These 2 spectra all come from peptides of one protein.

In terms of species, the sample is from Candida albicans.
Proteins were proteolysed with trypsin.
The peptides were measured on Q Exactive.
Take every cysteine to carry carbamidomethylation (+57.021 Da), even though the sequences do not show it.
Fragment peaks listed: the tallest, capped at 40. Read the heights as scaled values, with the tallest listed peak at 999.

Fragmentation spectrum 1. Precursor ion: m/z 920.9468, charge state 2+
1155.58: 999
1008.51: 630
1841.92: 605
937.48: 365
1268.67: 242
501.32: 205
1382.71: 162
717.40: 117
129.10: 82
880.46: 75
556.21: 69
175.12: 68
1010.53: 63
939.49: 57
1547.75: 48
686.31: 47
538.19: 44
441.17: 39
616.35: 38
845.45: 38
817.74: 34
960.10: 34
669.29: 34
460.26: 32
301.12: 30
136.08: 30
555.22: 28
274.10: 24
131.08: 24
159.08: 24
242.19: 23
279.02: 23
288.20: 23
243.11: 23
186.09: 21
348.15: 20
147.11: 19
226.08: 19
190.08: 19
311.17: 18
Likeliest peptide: SADGQNLFAGYTDNVIR (confidence 99%)
Peak assignments:
mz,ion
175.12,y(1)
288.20,y(2)
501.32,y(4)
616.35,y(5)
717.40,y(6)
880.46,y(7)
937.48,y(8)
1008.51,y(9)
1155.58,y(10)
1268.67,y(11)
1382.71,y(12)
159.08,b(2)
274.10,b(3)
686.31,b(7)
441.17,b(5)-18
555.22,b(6)-18
556.21,b(6)-17
669.29,b(7)-17
131.08,a(2)
186.09,internal GQ
243.11,internal QN
301.12,internal DGQ
136.08,imm Y

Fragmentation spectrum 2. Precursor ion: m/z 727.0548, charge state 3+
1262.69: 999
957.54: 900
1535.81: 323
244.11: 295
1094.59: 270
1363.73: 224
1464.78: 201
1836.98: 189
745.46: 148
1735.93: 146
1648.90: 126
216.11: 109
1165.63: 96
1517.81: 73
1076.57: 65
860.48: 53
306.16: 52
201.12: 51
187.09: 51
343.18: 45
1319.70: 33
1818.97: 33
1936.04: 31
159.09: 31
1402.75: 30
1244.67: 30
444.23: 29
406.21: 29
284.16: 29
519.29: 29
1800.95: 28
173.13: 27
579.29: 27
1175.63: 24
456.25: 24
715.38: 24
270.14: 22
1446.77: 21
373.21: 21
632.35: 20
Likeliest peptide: GWVTSLATTPAHPDLLLSGSR (confidence 99%)
Peak assignments:
mz,ion
406.21,y(4)
519.29,y(5)
745.46,y(7)
860.48,y(8)
957.54,y(9)
1094.59,y(10)
1165.63,y(11)
1262.69,y(12)
1363.73,y(13)
1464.78,y(14)
1535.81,y(15)
1648.90,y(16)
1735.93,y(17)
1836.98,y(18)
1936.04,y(19)
244.11,b(2)
343.18,b(3)
444.23,b(4)
715.38,b(7)
1244.67,y(12)-18
1446.77,y(14)-18
1517.81,y(15)-18
1818.97,y(18)-18
216.11,a(2)
173.13,internal VT-28
201.12,internal VT
270.14,internal TPA
306.16,internal PAH
373.21,internal TSLA
159.09,imm W

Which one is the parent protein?
Small ribosomal subunit protein RACK1 (ASC1, P83774).

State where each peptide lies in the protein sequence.
GWVTSLATTPAHPDLLLSGSR (18-38), SADGQNLFAGYTDNVIR (292-308).

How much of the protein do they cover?
Sequence coverage is 12% (38 of 317 residues).